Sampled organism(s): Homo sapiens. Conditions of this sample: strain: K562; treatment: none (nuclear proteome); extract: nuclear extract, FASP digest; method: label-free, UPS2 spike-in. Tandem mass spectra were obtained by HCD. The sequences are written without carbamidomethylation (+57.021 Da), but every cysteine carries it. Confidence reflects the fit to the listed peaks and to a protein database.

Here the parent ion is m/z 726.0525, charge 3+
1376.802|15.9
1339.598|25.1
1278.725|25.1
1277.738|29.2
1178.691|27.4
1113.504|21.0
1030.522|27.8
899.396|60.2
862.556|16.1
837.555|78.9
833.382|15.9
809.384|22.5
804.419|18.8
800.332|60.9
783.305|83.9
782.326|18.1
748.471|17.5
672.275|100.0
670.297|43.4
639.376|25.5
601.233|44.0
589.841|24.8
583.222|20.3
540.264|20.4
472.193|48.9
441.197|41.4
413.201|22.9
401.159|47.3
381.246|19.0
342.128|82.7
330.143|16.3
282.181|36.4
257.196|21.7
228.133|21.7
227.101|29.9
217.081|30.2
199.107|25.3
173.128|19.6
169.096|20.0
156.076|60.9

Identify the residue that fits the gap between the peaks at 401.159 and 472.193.
Delta = 71.034; match: alanine (A) (residue mass 71.037).

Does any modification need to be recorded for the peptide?
No, none.

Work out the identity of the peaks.
y1+ 156.08
y4+ 401.16
y5+ 472.19
y6+ 601.23
y7+ 672.28
y8+ 800.33
y9+ 899.40
y11+ 1113.50
y13+ 1339.60
y13++ 670.30
b2+ 257.20
b8+ 837.56
b11+ 1178.69
b11++ 589.84
b12+ 1277.74
b12++ 639.38
b13+ 1376.80
y6-H2O+ 583.22
y8-H2O+ 782.33
y8-NH3+ 783.31
y9-H2O++ 441.20
int PA 169.10
int PE-CO 199.11
int PE 227.10
int VQ 228.13
int PAL 282.18
int PED 342.13
int PALV 381.25
int PEDVV 540.26

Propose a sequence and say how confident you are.
1. KKPALVSIPEDVVQAEAGGMH (confidence 99%)

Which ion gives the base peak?
You are looking at y7+ at m/z 672.275, which corresponds to the last 7 residues (AEAGGMH), charge 1+.

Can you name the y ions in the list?
y1, y4, y5, y6, y7, y8, y9, y11 and y13.

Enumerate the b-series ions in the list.
b2, b8, b11, b12 and b13.